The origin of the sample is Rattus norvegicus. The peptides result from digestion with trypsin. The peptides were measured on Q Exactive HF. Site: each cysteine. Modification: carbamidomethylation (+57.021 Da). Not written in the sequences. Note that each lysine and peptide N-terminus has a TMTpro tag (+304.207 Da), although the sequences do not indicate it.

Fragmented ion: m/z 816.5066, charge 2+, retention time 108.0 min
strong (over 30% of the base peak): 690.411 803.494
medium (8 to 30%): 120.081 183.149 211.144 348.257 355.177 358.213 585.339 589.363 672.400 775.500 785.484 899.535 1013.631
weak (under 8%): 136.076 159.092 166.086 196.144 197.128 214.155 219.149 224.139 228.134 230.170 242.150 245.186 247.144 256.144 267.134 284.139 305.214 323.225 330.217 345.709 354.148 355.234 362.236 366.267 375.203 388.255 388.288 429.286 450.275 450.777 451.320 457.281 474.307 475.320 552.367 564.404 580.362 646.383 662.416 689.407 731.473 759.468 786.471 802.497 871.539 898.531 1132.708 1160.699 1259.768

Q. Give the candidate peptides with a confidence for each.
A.
#1 GLNTIPLFVQLL, 0.99

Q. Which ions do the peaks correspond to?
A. 120.081 -> immonium F, 183.149 -> internal IP-CO, 211.144 -> internal IP, 214.155 -> internal QL-CO, 219.149 -> internal FV-CO, 228.134 -> internal LN, 242.150 -> internal QL, 245.186 -> y2, 247.144 -> internal FV, 305.214 -> tag ion, 355.234 -> y3-H2O, 358.213 -> internal PLF, 362.236 -> b1, 375.203 -> internal FVQ, 457.281 -> internal PLFV, 475.320 -> b2, 585.339 -> internal PLFVQ, 589.363 -> b3, 662.416 -> a4, 672.400 -> b4-H2O, 690.411 -> b4, 775.500 -> a5, 785.484 -> b5-H2O, 786.471 -> b5-NH3, 803.494 -> b5, 1013.631 -> b7, 1132.708 -> a8, 1160.699 -> b8, 1259.768 -> b9

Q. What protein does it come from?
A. Catenin beta-1 (Ctnnb1, Q9WU82), residues 592 to 603.

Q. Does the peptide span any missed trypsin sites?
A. Missed cleavages: none.

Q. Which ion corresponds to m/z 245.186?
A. m/z 245.186 is due to y2, that is, the last 2 residues (LL), charge 1+.

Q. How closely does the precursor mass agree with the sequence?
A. The calculated m/z equals 816.5064; accordingly, the error equals +0.2 ppm.